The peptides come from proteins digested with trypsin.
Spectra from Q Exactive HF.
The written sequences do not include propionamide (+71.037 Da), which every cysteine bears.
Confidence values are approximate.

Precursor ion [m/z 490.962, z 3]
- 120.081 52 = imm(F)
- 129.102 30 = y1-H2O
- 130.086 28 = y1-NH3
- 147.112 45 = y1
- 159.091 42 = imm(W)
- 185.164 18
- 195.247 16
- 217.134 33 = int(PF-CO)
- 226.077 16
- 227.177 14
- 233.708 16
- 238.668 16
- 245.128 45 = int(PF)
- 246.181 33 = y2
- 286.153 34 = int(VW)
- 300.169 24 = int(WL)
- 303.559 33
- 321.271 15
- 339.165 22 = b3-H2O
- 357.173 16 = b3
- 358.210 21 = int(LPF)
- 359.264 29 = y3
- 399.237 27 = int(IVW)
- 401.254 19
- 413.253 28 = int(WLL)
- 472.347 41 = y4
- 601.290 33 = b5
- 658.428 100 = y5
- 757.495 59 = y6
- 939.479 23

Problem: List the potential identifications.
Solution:
1. ENLPFIVWLLVK	99%

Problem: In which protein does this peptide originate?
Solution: Dolichol-phosphate mannosyltransferase subunit 1 (DPM1, Q1JQ93), residues 38 to 49.

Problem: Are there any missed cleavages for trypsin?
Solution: Count: 0.

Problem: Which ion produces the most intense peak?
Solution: The peak at m/z 658.428 comes from y5, that is, the last 5 residues (WLLVK), charge 1+.